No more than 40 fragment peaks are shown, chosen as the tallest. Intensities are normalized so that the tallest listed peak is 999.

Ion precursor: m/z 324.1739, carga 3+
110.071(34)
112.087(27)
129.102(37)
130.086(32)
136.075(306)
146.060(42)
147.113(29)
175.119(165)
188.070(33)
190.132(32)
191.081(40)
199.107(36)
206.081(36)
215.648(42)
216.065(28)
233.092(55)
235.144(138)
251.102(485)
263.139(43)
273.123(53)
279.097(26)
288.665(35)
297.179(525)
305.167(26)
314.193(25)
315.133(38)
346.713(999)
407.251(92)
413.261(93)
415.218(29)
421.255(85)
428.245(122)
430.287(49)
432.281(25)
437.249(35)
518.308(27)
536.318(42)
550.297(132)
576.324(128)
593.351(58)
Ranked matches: {"DYVYVRR": "99%"}
Theoretical neutral mass: 969.5032 Da | From protein: StAR-related lipid transfer protein 7, mitochondrial (STARD7, Q9NQZ5) | Organism: Homo sapiens | Observed mass: 969.500 Da | Order taken from the database: V5-R6
Assigned peaks: 346.713 y5++, 297.179 y4++, 251.102 a2, 136.075 imm. Y, 175.119 y1, 235.144 YV-CO internal, 576.324 y4-NH3, 428.245 y6++, 413.261 y3-NH3, 593.351 y4, 430.287 y3, 263.139 YV internal, 215.648 y3++, 288.665 y4-NH3++, 518.308 VYVR internal, 112.087 imm. R-NH3, 279.097 b2, 314.193 y2-NH3

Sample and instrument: The biological material was derived from Homo sapiens. Enzyme used for proteolysis: trypsin. The peptide ions were fragmented by HCD.